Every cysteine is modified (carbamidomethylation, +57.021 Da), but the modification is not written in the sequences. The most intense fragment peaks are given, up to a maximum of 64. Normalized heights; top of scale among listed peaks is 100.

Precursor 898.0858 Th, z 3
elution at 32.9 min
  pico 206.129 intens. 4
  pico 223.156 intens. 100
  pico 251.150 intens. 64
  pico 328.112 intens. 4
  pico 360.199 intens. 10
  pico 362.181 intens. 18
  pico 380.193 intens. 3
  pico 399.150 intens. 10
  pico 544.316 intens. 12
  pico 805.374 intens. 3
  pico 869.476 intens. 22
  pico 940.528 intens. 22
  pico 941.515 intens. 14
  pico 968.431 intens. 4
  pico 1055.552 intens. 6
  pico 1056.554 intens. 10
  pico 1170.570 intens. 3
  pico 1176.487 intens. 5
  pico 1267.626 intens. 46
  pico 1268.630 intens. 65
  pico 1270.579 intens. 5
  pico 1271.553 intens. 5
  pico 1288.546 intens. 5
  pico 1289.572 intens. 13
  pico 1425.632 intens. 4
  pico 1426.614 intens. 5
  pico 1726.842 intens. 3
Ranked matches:
1) HIEGTEHYYSAHPDDAPVEAIGAGR - 90%
Modified residues: none
Elemental formula: C117H170N34O40
Intensity explained: 84%
Protein match: ABC transporter (MLI01_02760, A0A4Y4B0V5)
Residues whose order the peaks leave open: H1-I2, G4-A11, P17-E19, A20-I21, G22-R25
Explained peaks: 223.156 a2 | 1268.630 y13 isotope | 251.150 b2 | 1267.626 y13 | 869.476 y9 | 940.528 y10 | 362.181 b3-H2O | 544.316 y6 | 360.199 y4 | 399.150 internal PDDA | 1055.552 y11 | 1288.546 b11 | 1425.632 b12 | 328.112 internal PDD | 1170.570 y12 | 380.193 b3

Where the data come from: Taxon: Microbacterium sp. Sample conditions: strain: HG3. The digest was prepared with trypsin. The instrument in this experiment was Q Exactive HF.